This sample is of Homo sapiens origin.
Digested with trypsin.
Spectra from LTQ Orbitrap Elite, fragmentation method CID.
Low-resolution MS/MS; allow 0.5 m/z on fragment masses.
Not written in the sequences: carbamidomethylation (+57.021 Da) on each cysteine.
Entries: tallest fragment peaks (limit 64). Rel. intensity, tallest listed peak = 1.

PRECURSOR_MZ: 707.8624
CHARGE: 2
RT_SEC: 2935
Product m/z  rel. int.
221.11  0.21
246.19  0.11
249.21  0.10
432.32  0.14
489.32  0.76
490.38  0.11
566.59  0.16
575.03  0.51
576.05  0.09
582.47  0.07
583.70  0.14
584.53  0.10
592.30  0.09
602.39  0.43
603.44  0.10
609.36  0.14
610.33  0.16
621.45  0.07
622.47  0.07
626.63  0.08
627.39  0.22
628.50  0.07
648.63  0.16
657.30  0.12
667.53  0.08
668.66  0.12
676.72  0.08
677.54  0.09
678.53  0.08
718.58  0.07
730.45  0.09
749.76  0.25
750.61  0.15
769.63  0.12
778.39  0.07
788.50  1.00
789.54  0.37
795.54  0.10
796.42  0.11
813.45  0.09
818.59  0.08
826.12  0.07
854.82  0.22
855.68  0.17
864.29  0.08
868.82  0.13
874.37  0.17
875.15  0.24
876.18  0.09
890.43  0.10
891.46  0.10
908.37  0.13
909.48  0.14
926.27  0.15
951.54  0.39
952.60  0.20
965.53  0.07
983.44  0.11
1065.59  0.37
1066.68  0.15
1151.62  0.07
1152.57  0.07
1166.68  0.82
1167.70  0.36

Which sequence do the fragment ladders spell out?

A precursor at m/z 707.8624 with charge 2+ means a neutral mass of 1413.710 Da.

The y ladder begins at 19.018 (water plus a proton) and is read from the C-terminus:
y2 246.19: +227.17 = perhaps A + R, or K/Q + V, or L/I + N (order unknown)
y3 432.32: +186.13 = W
y4 489.32: +57.00 = G
y5 602.39: +113.07 = L/I
y6 788.50: +186.11 = W
y7 951.54: +163.04 = Y
y8 1065.59: +114.05 = N
y9 1166.68: +101.09 = T
From the final y ion to the whole peptide (MH+): 248.04 = perhaps F + T, or M(+15.99) + T (order unknown)

Series: b; read from: N-terminus; start: a proton (1.007):
b2 249.21: +248.20 = perhaps F + T, or M(+15.99) + T (order unknown)
b? 627.39: +378.18 = unidentified residues
b? 813.45: +186.06 = W
b? 983.44: +169.99 = perhaps A + V, or G + L/I (order unknown)
From: last b ion; to: whole peptide (MH+ - H2O); difference: 413.27 = unidentified residues

Putting the steps together: [248.20 Da]TNYWLGW[227.17 Da]. This is not a full sequence. L stands for leucine or isoleucine, which have the same mass.

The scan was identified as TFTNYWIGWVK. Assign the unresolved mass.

TF accounts for the 248.20 gap (calc. 248.116).
VK accounts for the 227.17 gap (calc. 227.163).
Its calculated mass is 1413.708 Da, and the precursor gives 1413.710.

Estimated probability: 99%
Labelled peaks: a2 at 221.11 | y2 at 246.19 | b2 at 249.21 | y3 at 432.32 | y4 at 489.32 | y4+i at 490.38 | y9-18^2 at 575.03 | y5 at 602.39 | y5+i at 603.44 | b5-18 at 609.36 | b5-17 at 610.33 | b5 at 627.39 | b5+i at 628.50 | y10^2 at 657.30 | y6 at 788.50 | y6+i at 789.54 | b6-17 at 796.42 | b6 at 813.45 | b7-17 at 909.48 | y7 at 951.54 | y7+i at 952.60 | b8-18 at 965.53 | b8 at 983.44 | y8 at 1065.59 | y8+i at 1066.68 | b9-18 at 1151.62 | b9-17 at 1152.57 | y9 at 1166.68 | y9+i at 1167.70